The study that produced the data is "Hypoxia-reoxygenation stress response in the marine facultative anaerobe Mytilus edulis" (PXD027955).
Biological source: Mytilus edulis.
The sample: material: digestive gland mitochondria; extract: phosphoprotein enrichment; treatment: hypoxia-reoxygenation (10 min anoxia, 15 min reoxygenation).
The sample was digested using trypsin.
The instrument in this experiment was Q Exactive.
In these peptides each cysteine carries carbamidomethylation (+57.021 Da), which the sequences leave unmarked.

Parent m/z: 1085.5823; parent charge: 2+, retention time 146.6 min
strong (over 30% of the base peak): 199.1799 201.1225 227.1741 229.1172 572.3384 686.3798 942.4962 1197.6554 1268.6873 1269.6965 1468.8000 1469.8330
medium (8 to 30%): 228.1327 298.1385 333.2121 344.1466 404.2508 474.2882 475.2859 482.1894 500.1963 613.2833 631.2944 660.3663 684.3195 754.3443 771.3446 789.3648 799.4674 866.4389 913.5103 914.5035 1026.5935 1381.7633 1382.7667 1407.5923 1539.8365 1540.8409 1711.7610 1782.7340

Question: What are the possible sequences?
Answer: DLDSSLASLAGNLNINPAASVK, fairly confident, 90%

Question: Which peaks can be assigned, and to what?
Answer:
y6: 572.34
y12: 1197.66
y7: 686.38
y13 13C: 1269.70
y13: 1268.69
y15: 1468.80
a2: 201.12
b2: 229.12
y3: 333.21
b5-H2O: 500.20
b6-H2O: 613.28
b3: 344.15
y9: 913.51
y8: 799.47
b7-H2O: 684.32
b8-H2O: 771.34
y16: 1539.84
y10: 1026.59
internal NL: 228.13
b6: 631.29
y5: 475.29
y4: 404.25
y14: 1381.76
b8: 789.36

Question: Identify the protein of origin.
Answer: PICALM (MEDL_50572, A0A8S3U662), residues 480 to 501.

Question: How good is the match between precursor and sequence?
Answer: We calculate m/z 1085.5711, so the error is +10.3 ppm.